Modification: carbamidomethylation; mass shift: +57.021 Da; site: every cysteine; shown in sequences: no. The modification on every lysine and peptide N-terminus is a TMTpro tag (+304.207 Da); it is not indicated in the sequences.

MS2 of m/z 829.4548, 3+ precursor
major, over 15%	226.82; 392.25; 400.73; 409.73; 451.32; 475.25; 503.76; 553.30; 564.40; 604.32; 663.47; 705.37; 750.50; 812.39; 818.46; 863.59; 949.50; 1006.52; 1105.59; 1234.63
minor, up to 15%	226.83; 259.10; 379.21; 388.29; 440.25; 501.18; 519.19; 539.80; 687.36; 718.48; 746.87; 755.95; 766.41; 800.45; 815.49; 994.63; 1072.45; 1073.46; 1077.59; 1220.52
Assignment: SPDTLMGVESGNMLSVLK 99%
Modifications: only the fixed ones
Elemental formula: C95[13C]14H186N22[15N]4O34S2
Theoretical neutral mass: 2485.3417 Da
Precursor error: +0.3 ppm
Backbone bonds with an ion: 14 of 17
Protein match: Uncharacterized protein (Bd3023, Q6MIX2)
Species: Bdellovibrio bacteriovorus
Neutral mass: 2485.343 Da
Stretches of unproven order: P2-D3, S10-N12
Fragment ions: 259.10: SGN internal | 392.25: b1 | 451.32: y1 | 564.40: y2 | 604.32: b3 | 663.47: y3 | 687.36: b4-H2O | 705.37: b4 | 750.50: y4 | 800.45: b5-H2O | 818.46: b5 | 863.59: y5 | 949.50: b6 | 994.63: y6 | 1006.52: b7 | 1077.59: a8 | 1105.59: b8 | 1234.63: b9

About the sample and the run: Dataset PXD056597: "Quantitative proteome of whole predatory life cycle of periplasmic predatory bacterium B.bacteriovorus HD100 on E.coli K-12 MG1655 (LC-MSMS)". The origin of the sample is Bdellovibrio bacteriovorus HD100. Conditions of this sample: strain: HD100 and K-12 MG1655; material: cell pellet; genotype: wild type; medium: Ca/HEPES buffer. Digestion enzyme: trypsin. Mass spectrometer used: Orbitrap Fusion Lumos.